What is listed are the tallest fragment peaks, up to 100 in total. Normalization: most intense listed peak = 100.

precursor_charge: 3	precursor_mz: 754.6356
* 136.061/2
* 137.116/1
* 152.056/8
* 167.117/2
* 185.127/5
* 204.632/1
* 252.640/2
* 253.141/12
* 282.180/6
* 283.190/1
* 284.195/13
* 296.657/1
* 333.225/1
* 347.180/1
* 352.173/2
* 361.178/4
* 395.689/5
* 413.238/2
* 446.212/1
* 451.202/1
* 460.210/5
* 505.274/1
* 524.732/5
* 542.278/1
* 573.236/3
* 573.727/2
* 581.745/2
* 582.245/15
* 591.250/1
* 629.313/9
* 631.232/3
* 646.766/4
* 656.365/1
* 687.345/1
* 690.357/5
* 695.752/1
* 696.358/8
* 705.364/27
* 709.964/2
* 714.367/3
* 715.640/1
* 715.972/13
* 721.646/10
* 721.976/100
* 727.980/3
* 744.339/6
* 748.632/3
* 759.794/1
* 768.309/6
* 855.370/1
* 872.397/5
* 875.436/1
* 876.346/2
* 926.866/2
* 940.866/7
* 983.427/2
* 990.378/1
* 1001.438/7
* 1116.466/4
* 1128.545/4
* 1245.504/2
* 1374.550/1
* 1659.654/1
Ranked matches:
1) R[+10.0083]R[+10.0083]GDSES[+79.9663]EEDEQDSEEVR[+10.0083] | 80%
2) R[+10.0083]R[+10.0083]GDS[+79.9663]ESEEDEQDSEEVR[+10.0083] | 15%
Protein match: Splicing factor C9orf78 (C9orf78, Q9NZ63)
Location: 11-28
Fragment ions (best match): {"167.117": "b2²⁺", "185.127": "y1", "253.141": "b4²⁺", "284.195": "y2", "296.657": "b5²⁺", "333.225": "b2", "352.173": "b6-H2O²⁺", "361.178": "b6²⁺", "395.689": "b7-H3PO4²⁺", "413.238": "y3", "460.210": "b8-H3PO4²⁺", "505.274": "b4", "524.732": "b9-H3PO4²⁺", "542.278": "y4", "582.245": "b10-H3PO4²⁺", "629.313": "y5", "631.232": "b10²⁺", "646.766": "b11-H3PO4²⁺", "695.752": "b11²⁺", "721.976": "prec-H3PO4³⁺", "744.339": "y6", "748.632": "prec-H2O³⁺", "768.309": "b13-H3PO4²⁺", "855.370": "y7-NH3", "872.397": "y7", "876.346": "b15-H3PO4²⁺", "940.866": "b16-H3PO4²⁺", "983.427": "y8-H2O", "1001.438": "y8", "1116.466": "y9", "1245.504": "y10", "1374.550": "y11", "1659.654": "y14-H3PO4"}

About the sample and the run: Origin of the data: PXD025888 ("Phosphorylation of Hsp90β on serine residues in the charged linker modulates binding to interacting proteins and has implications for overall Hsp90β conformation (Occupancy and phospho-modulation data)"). Sampled organism(s): Homo sapiens. Note that the instrument was Orbitrap Fusion.